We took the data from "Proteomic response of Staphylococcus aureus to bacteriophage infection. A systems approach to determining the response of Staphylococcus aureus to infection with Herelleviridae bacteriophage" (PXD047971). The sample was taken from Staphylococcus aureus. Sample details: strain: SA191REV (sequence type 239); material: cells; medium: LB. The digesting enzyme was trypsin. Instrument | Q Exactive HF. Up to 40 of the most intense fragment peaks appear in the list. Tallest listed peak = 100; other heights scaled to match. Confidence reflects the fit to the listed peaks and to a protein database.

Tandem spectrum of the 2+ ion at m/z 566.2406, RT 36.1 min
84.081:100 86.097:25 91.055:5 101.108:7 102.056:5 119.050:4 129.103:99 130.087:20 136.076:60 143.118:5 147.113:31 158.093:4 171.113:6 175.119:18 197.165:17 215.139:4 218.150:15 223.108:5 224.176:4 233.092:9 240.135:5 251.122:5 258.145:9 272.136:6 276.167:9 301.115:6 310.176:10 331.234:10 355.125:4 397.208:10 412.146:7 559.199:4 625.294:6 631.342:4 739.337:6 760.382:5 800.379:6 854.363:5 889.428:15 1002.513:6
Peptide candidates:
- YNDNGYETR [0.99]
Mods: none | Precursor mass error: +3.3 ppm | Intensity explained: 20% | Bond coverage: 5 of 8 | Organism: Staphylococcus aureus | Observed mass: 1130.467 Da
Annotation:
mz,ion
136.08,immonium Y
175.12,y1
276.17,y2
739.34,y6
625.29,y5
854.36,y7
102.06,immonium E
158.09,y1-NH3
Likely also present: KIEENGELAK/2 at m/z 565.81, with y1 147.11, y2 218.15, y3 331.23, y6 631.34, y7 760.38, b7 800.38, y8 889.43, y9 1002.51